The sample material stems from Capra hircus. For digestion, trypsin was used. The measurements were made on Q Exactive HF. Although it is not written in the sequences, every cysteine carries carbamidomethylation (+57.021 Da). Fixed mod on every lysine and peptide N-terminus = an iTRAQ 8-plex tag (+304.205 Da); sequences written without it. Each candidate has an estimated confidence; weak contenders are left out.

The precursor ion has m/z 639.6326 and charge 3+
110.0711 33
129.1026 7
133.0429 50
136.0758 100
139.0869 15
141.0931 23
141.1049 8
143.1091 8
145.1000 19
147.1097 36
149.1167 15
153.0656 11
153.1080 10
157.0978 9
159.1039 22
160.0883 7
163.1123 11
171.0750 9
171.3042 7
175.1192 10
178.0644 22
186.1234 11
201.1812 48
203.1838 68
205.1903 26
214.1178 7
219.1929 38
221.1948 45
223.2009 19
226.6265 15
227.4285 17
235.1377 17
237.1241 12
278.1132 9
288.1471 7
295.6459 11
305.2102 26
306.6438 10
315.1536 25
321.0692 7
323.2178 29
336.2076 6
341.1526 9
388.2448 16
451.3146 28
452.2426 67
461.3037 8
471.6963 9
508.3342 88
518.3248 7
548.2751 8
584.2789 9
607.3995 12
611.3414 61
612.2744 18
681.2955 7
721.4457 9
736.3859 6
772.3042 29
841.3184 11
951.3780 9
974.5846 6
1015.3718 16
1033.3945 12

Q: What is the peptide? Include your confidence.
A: M(ox)CCCTYNVGK, probability 99%

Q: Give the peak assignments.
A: [(136.0758, "Imm-Y"), (508.3342, "y2"), (452.2426, "b1"), (133.0429, "Imm-C(cam)"), (772.3042, "b3"), (451.3146, "y1"), (305.2102, "tag ion"), (612.2744, "b2"), (1015.3718, "b5-H2O"), (607.3995, "y3"), (721.4457, "y4"), (584.2789, "a2"), (548.2751, "b2-CH4SO")]

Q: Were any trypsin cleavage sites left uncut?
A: Missed cleavages: none.